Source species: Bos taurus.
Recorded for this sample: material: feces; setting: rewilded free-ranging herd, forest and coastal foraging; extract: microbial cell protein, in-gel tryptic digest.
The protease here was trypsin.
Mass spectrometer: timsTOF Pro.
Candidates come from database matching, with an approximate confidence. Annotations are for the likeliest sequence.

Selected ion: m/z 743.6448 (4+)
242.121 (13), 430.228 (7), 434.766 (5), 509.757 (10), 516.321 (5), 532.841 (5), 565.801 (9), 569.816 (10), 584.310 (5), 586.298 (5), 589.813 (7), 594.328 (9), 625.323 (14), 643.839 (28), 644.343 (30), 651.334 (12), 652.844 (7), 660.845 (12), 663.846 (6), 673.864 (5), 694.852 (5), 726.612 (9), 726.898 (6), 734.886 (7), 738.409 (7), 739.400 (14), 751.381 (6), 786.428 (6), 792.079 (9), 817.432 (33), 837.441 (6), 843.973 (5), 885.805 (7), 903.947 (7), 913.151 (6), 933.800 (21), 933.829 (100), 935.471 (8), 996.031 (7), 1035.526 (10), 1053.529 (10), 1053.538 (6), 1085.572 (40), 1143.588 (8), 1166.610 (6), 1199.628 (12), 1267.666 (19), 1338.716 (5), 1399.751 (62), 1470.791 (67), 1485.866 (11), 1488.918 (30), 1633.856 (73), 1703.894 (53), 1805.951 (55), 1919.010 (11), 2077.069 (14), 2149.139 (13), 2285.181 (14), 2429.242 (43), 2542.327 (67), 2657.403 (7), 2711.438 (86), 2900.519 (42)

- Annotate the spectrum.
  y10 (1199.628), y11++ (643.839), y12 (1399.751), y13 (1470.791), y14 (1633.856), y14++ (817.432), y16 (1805.951), y17 (1919.010), y19 (2077.069), y21 (2285.181), y23 (2429.242), y24 (2542.327), y25+++ (885.805), y27+++ (933.829), y28 (2900.519), b5 (430.228), b12 (1053.529), b13 (1166.610), b14 (1267.666), b15 (1338.716), b16++ (751.381), y13-H2O++ (726.898), b12-H2O (1035.526), b14-H2O++ (625.323), b15-H2O++ (660.845), prec-NH3++++ (739.400), y11++ isotope (644.343)

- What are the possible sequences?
  ATSGLLGSHASAITAYALSLTEAPEDLRR, high

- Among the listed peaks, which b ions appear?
  b5, b12, b13, b14, b15 and b16.

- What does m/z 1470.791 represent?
  The ion y13 accounts for m/z 1470.791: the last 13 residues (ALSLTEAPEDLRR), charge 1+.

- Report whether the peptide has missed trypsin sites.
  missed=1; after R28.

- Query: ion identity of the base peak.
  Peak m/z 933.829 -> y27+++: the last 27 residues (SGLLGSHASAITAYALSLTEAPEDLRR), charge 3+.